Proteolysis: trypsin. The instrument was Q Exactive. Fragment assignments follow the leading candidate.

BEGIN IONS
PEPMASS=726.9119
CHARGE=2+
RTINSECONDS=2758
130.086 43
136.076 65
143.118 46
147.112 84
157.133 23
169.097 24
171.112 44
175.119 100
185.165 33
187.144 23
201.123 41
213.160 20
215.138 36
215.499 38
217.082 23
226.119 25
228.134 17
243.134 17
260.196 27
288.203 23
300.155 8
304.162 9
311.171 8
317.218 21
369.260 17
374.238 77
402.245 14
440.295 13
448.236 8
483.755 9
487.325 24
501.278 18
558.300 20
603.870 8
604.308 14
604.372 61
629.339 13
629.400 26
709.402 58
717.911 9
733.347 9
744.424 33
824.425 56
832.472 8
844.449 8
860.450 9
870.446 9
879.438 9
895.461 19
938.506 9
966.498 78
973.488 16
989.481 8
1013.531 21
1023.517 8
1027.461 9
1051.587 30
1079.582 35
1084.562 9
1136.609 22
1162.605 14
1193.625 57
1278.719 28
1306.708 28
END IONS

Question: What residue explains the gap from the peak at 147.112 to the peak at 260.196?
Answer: The residue matching the gap of 113.084 is leucine or isoleucine (L/I), residue mass 113.084.

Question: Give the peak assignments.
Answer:
147.112 y1 +K
260.196 y2 +L
317.218 y3 +G
374.238 y4 +G
487.325 y5 +I
629.400 y7 +AA
744.424 y8 +D
1013.531 y11 +PGN[+0.9840]
1084.562 y12 +A
213.160 b2 +LV
369.260 b3 +R
440.295 b4 +A
709.402 b7 +PGN[+0.9840]
824.425 b8 +D
895.461 b9 +A
448.236 b9++
966.498 b10 +A
483.755 b10++
1079.582 b11 +I
1136.609 b12 +G
1193.625 b13 +G
1306.708 b14 +L
130.086 y1-NH3
185.165 a2
938.506 a10
1051.587 a11
1278.719 a14
717.911 prec-H2O++
143.118 internal-IG-CO
169.097 internal-AP
171.112 internal-IG
226.119 internal-APG
228.134 internal-IGG

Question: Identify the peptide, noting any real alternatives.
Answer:
1) LVRAPGN[+0.9840]DAAIGGLK (firm, 99%)